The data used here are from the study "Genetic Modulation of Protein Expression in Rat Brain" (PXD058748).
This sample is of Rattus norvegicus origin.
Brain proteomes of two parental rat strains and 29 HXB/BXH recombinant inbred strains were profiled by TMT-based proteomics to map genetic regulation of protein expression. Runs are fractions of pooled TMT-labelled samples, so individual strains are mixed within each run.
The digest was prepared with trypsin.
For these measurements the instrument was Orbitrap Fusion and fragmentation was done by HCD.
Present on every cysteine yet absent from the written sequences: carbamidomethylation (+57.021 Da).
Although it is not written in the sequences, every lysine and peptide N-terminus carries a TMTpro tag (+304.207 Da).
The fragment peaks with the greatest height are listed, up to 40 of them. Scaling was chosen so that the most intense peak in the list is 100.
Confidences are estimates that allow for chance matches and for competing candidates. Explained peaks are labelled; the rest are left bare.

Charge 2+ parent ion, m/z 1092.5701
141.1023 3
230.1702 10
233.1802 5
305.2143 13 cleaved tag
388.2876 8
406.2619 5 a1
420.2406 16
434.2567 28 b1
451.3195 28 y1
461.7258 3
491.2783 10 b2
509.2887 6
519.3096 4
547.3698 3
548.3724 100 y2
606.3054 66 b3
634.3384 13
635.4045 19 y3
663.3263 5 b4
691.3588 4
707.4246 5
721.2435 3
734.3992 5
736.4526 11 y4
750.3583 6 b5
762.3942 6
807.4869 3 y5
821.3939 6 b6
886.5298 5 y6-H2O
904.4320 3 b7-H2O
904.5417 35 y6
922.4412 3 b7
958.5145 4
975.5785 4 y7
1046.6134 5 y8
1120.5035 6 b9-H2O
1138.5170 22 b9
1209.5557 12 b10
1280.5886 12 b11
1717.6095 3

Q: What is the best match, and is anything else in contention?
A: {"EGDGSATTDAAPATSPK": 0.99}

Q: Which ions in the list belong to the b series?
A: b1, b2, b3, b4, b5, b6, b7, b9, b10 and b11.